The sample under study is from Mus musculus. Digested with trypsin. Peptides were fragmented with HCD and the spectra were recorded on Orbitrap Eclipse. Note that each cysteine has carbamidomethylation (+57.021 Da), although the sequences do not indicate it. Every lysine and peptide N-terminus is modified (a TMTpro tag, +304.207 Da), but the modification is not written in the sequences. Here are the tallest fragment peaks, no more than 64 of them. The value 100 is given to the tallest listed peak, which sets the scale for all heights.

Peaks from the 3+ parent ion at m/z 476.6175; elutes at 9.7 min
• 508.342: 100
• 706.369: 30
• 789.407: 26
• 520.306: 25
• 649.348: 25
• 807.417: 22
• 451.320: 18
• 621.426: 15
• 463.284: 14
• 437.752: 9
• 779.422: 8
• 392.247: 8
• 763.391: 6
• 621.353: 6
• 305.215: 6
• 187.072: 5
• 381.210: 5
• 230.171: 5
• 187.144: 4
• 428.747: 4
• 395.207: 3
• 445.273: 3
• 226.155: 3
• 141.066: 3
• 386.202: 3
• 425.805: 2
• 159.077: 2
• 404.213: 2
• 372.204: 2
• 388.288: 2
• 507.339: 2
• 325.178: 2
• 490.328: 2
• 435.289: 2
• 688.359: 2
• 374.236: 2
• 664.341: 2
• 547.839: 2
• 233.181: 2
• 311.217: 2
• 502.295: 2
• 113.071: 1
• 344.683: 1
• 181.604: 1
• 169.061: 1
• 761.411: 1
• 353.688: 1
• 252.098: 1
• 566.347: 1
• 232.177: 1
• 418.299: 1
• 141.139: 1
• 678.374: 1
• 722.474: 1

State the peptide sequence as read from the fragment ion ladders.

The neutral mass of the precursor (m/z 476.6175, 3+) is 1426.831 Da.

For the y series, read from the C-terminus and start from water plus a proton (19.018):
y1 451.320: +432.302 = K(+304.21)
y2 508.342: +57.022 = G
y3 621.426: +113.084 = L/I
y4 722.474: +101.048 = T
From the last y ion to the intact peptide (MH+): 705.36 = a gap that this step does not resolve

Reading from the N-terminal end, the b series starts at a proton (1.007):
b1 392.247: +391.240 = S with the terminal +304.21
b2 463.284: +71.037 = A
b3 520.306: +57.022 = G
b4 649.348: +129.042 = E
b5 706.369: +57.021 = G
b6 807.417: +101.048 = T
Delta mass, final b ion to full peptide (MH+ minus water): 602.41 = a gap that this step does not resolve

Match: SAGEGTLGK, calculated mass 1426.828 Da. Caveat: nothing in these steps tells L from I.

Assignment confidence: 0.99
Matched peaks: internal GT-H2O at 141.066, internal GT at 159.077, internal GE-H2O at 169.061, internal GE at 187.072, whole tag at 305.215, y3^2 at 311.217, b1 at 392.247, a2 at 435.289, b2-H2O at 445.273, y1 at 451.320, b2 at 463.284, y2-H2O at 490.328, b3-H2O at 502.295, y2 at 508.342, b3 at 520.306, a4 at 621.353, y3 at 621.426, b4 at 649.348, a5 at 678.374, b5-H2O at 688.359, b5 at 706.369, y4 at 722.474, a6 at 779.422, b6-H2O at 789.407, b6 at 807.417